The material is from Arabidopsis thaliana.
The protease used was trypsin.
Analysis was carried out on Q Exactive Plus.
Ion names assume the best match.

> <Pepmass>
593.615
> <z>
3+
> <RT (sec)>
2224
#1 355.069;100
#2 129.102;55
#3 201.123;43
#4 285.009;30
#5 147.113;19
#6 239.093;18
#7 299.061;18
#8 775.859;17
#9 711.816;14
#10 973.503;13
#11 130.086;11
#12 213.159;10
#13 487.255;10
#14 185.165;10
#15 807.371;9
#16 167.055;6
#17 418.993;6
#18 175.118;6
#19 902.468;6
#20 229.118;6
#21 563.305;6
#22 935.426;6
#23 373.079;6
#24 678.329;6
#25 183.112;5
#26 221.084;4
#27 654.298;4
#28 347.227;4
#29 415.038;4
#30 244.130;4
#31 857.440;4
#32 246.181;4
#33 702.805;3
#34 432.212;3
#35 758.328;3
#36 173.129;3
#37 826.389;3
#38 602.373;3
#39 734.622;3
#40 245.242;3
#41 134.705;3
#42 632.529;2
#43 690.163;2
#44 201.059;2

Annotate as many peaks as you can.
147.113 y1 | 246.181 y2 | 347.227 y3 | 563.305 y5 | 678.329 y6 | 807.371 y7 | 935.426 y8 | 654.298 y11++ | 711.816 y12++ | 775.859 y13++ | 229.118 b2 | 129.102 y1-H2O | 130.086 y1-NH3 | 702.805 y12-H2O++ | 826.389 b7-H2O | 758.328 b13-H2O++ | 201.123 a2

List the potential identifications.
1. DLKDDKEQEDSETVK	99%

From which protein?
Similarity to heat shock protein (Q9FND5), residues 447 to 461 (other genes whose proteins hold it: 5).

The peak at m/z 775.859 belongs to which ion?
m/z 775.859 is labelled y13++, which refers to the last 13 residues (KDDKEQEDSETVK), charge 2+.